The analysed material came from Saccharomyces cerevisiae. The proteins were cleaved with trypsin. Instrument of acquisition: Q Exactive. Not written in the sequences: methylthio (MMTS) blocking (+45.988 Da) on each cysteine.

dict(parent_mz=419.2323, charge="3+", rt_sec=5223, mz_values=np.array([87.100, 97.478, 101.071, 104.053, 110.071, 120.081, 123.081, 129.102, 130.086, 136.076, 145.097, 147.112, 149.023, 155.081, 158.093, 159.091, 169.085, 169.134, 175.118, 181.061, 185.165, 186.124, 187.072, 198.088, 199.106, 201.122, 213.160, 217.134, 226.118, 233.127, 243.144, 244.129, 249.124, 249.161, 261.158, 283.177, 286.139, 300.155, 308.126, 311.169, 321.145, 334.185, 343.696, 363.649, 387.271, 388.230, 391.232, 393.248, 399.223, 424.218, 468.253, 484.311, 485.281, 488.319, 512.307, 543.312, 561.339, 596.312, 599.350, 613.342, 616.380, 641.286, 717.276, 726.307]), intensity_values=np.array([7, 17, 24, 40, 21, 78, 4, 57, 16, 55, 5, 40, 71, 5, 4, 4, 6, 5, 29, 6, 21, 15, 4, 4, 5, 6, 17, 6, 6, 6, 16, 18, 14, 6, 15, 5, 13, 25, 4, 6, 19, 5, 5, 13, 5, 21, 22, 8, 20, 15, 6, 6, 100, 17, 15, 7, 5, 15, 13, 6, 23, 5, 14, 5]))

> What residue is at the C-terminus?
It is arginine (R).

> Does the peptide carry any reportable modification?
Negative.

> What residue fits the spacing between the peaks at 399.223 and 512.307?
Delta = 113.084; match: leucine or isoleucine (L/I) (residue mass 113.084).

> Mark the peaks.
175.12: y1 +R; 388.23: y4 +GGV; 485.28: y5 +P; 243.14: y5++; 613.34: y6 +Q; 213.16: b2 +IV; 399.22: b4 +GE; 512.31: b5 +L; 158.09: y1-NH3; 468.25: y5-NH3; 596.31: y6-NH3; 185.17: a2; 484.31: a5; 286.14: VGE internal; 300.16: GEL internal; 311.17: PGGV internal; 101.07: Imm-Q; 104.05: Imm-M

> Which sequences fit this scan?
IVGELMQPGGVR [99%]

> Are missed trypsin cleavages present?
Zero.

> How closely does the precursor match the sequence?
Using the theoretical m/z of 419.2324, one obtains an error of -0.3 ppm.